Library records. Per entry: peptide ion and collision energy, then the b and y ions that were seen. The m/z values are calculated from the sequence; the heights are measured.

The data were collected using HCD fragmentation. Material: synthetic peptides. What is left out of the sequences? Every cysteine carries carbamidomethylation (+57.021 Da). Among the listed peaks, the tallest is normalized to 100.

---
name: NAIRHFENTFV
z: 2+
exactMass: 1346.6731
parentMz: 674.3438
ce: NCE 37
productMz: [118.086, 186.087, 265.155, 296.669, 299.171, 370.204, 434.725, 455.272, 491.746, 542.270, 592.331, 739.400, 868.442, 982.485, 1049.516, 1083.533, 1162.600]
RelativeIntensity: [6, 50, 33, 20, 15, 28, 69, 68, 80, 15, 100, 33, 73, 47, 12, 11, 7]
annotation: ["y1", "b2", "y2", "b5^2", "b3", "b6^2", "b7^2", "b4", "b8^2", "b9^2", "b5", "b6", "b7", "b8", "y8", "b9", "y9"]

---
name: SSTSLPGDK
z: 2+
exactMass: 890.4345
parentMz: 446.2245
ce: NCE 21
productMz: [147.113, 175.071, 208.611, 262.140, 265.153, 276.119, 308.669, 319.161, 359.193, 363.151, 402.709, 416.214, 476.235, 529.298, 573.288, 616.330, 717.378, 804.410]
RelativeIntensity: [3, 56, 1, 1, 2, 3, 2, 3, 36, 3, 7, 75, 5, 26, 1, 67, 100, 7]
annotation: ["y1", "b2", "y4^2", "y2", "y5^2", "b3", "y6^2", "y3", "y7^2", "b4", "y8^2", "y4", "b5", "y5", "b6", "y6", "y7", "y8"]

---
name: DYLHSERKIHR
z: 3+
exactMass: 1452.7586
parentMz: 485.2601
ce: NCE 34
productMz: [175.119, 213.135, 277.182, 279.098, 312.178, 392.182, 419.754, 425.262, 451.212, 463.270, 515.259, 529.241, 531.799, 553.357, 571.801, 588.341, 616.273, 640.331, 669.873]
RelativeIntensity: [24, 1, 1, 21, 3, 1, 4, 2, 1, 45, 2, 2, 100, 2, 1, 71, 1, 3, 2]
annotation: ["y1", "y3^2", "y4^2", "b2", "y2", "b3", "y6^2", "y3", "b7^2", "y7^2", "b8^2", "b4", "y8^2", "y4", "b9^2", "y9^2", "b5", "b10^2", "y10^2"]

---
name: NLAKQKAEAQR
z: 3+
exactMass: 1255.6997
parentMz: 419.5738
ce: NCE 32
productMz: [175.119, 374.215, 479.775, 503.257, 515.294, 574.294, 702.389, 830.448]
RelativeIntensity: [51, 39, 41, 70, 100, 95, 60, 56]
annotation: ["y1", "y3", "y8^2", "y4", "y9^2", "y5", "y6", "y7"]

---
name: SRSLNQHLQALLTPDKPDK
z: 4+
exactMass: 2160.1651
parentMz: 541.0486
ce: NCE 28
productMz: [147.113, 244.147, 350.187, 355.525, 359.193, 379.204, 400.711, 412.212, 416.898, 468.754, 487.287, 488.276, 532.783, 558.299, 568.302, 602.314, 613.343, 624.844, 669.885, 672.360, 681.386, 686.358, 699.367, 731.910, 800.415, 823.417, 837.950, 913.499, 936.501]
RelativeIntensity: [12, 2, 46, 2, 10, 3, 11, 8, 3, 7, 10, 20, 28, 2, 83, 8, 3, 100, 5, 10, 55, 7, 81, 10, 15, 7, 3, 5, 3]
annotation: ["y1", "y4^2", "y6^2", "b9^3", "y3", "b10^3", "y7^2", "b7^2", "b11^3", "b8^2", "y4", "b13^3", "b9^2", "b5", "b10^2", "y5", "y11^2", "b11^2", "y12^2", "b18^3", "b12^2", "b6", "y6", "b13^2", "y7", "b7", "b15^2", "y8", "b8"]

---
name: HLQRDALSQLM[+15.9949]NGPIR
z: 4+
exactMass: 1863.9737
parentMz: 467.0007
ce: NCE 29
productMz: [175.119, 193.132, 251.150, 288.203, 325.672, 361.191, 385.256, 417.733, 442.277, 461.249, 516.269, 525.278, 535.310, 556.320, 581.820, 703.356, 721.374, 921.490, 1049.549]
RelativeIntensity: [25, 11, 19, 6, 5, 13, 27, 31, 67, 41, 68, 100, 6, 23, 29, 6, 5, 7, 6]
annotation: ["y1", "y3^2", "b2", "y2", "b5^2", "b6^2", "y3", "b7^2", "y4", "b8^2", "y9^2", "b9^2", "b4", "y5", "b10^2", "y6", "b6", "b8", "b9"]

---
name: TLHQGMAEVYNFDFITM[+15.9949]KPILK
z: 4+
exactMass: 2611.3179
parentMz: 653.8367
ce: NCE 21
productMz: [147.113, 187.144, 334.663, 370.181, 434.703, 470.334, 484.237, 549.293, 553.836, 565.769, 582.316, 611.349, 622.790, 625.330, 668.318, 684.883, 696.324, 739.356, 741.905, 747.355, 823.437, 846.512, 868.398, 872.971, 937.492, 967.467, 973.011, 1130.530]
RelativeIntensity: [3, 3, 2, 5, 20, 2, 23, 22, 4, 8, 10, 6, 5, 2, 8, 24, 2, 10, 55, 2, 100, 2, 32, 26, 11, 18, 6, 2]
annotation: ["y1", "y3^2", "b6^2", "b7^2", "b8^2", "y4", "b9^2", "y13^3", "y9^2", "b10^2", "y14^3", "y10^2", "b11^2", "y15^3", "b6", "y11^2", "b12^2", "b7", "y12^2", "b19^3", "y13^2", "y7", "b8", "y14^2", "y15^2", "b9", "y16^2", "b10"]

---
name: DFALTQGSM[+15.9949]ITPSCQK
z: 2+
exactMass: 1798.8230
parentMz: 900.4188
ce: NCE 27
productMz: [147.113, 263.103, 275.171, 334.140, 435.202, 447.224, 522.234, 548.271, 619.287, 626.787, 676.330, 677.310, 720.334, 733.352, 733.853, 769.371, 820.384, 833.419, 967.419, 980.454, 1067.486, 1080.503, 1124.507, 1181.551, 1252.566, 1353.614, 1466.698, 1537.735]
RelativeIntensity: [2, 24, 3, 54, 7, 13, 5, 12, 100, 5, 4, 11, 33, 4, 6, 2, 2, 10, 4, 7, 11, 4, 40, 6, 17, 27, 3, 1]
annotation: ["y1", "b2", "y2", "b3", "y3", "b4", "y4", "b5", "y5", "y11^2", "b6", "y12^2", "y6", "b7", "y13^2", "y14^2", "b8", "y7", "b9", "y8", "y9", "b10", "y10", "b11", "y11", "y12", "y13", "y14"]

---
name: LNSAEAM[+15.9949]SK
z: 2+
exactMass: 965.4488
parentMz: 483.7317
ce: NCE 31
productMz: [147.113, 228.134, 234.145, 315.166, 381.180, 452.217, 581.260, 652.297, 739.329, 853.372]
RelativeIntensity: [9, 52, 16, 13, 15, 43, 58, 38, 100, 41]
annotation: ["y1", "b2", "y2", "b3", "y3", "y4", "y5", "y6", "y7", "y8"]

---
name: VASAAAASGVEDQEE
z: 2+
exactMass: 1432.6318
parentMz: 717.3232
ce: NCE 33
productMz: [148.060, 171.113, 258.145, 277.103, 329.182, 400.219, 405.162, 471.256, 520.189, 542.293, 629.325, 649.231, 686.347, 785.415, 892.353, 914.458, 963.390, 1029.485, 1157.543]
RelativeIntensity: [100, 46, 27, 38, 31, 43, 16, 60, 9, 39, 11, 11, 27, 19, 11, 9, 8, 5, 4]
annotation: ["y1", "b2", "b3", "y2", "b4", "b5", "y3", "b6", "y4", "b7", "b8", "y5", "b9", "b10", "y8", "b11", "y9", "b12", "b13"]